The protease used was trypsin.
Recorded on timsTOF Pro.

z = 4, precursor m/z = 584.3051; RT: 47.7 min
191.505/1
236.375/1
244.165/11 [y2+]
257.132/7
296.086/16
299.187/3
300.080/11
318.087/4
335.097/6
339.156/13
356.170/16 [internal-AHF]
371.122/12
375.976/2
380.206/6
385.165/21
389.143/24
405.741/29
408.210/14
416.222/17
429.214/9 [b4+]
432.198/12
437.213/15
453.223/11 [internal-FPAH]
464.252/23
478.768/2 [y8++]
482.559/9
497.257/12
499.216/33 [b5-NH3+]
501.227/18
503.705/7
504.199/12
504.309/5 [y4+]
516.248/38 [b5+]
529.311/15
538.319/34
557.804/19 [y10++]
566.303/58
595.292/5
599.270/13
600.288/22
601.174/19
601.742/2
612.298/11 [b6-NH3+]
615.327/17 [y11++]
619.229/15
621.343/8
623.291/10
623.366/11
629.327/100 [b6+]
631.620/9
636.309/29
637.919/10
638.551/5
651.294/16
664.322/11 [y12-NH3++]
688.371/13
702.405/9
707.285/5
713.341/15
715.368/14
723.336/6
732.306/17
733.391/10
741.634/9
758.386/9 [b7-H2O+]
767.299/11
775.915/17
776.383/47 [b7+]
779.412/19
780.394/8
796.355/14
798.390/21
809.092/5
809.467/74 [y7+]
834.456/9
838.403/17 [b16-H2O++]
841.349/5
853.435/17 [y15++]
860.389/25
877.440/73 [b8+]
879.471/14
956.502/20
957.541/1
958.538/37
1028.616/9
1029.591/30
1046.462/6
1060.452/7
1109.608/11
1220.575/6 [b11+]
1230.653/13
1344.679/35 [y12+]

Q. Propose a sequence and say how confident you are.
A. KGENSLFTIDDSAFPAHFLPK
P(correct): 99%
Alternatives: none found

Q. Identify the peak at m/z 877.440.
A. The ion b8+ accounts for m/z 877.440: the first 8 residues (KGENSLFT), charge 1+.

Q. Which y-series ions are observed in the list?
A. y2, y4, y7, y8, y10, y11, y12 and y15.